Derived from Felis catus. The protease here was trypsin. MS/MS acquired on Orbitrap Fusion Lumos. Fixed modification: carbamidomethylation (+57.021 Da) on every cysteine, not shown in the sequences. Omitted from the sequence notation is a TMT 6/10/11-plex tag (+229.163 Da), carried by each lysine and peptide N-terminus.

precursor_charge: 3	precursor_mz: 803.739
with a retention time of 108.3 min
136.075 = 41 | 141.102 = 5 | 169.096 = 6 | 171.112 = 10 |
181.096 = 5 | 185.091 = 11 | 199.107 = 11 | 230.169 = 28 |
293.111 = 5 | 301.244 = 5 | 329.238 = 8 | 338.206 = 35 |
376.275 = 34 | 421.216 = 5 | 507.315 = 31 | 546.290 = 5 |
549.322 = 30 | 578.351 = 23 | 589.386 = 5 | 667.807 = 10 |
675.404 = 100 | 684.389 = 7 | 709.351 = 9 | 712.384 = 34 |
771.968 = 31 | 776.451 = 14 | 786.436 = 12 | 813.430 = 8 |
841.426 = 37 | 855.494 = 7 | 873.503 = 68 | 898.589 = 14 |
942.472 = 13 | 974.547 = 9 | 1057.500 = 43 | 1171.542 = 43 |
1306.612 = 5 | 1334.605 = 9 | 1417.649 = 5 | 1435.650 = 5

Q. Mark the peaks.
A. {"136.075": "Imm-Y", "141.102": "internal PA-28", "169.096": "internal PA", "171.112": "internal TP-28", "181.096": "internal TP-18", "199.107": "internal TP", "230.169": "cleaved tag", "293.111": "internal YE", "301.244": "a1", "329.238": "b1", "338.206": "y4^2", "376.275": "y1", "507.315": "y2", "549.322": "b3", "578.351": "y3", "675.404": "y4", "684.389": "a4", "712.384": "b4", "776.451": "y5", "813.430": "a5", "841.426": "b5", "855.494": "y6-18", "873.503": "y6", "942.472": "b6", "974.547": "y7", "1057.500": "b7", "1171.542": "b8", "1306.612": "a9", "1334.605": "b9", "1417.649": "b10-18", "1435.650": "b10"}

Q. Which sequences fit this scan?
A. VGYYETDNYTTPTPAMK
Confidence: 99%
Runners-up: n/a
Probably mixed in: QMGYPVLNVK (2+, m/z 803.97): b3 546.290, y3 589.386, b4 709.351, y6 898.589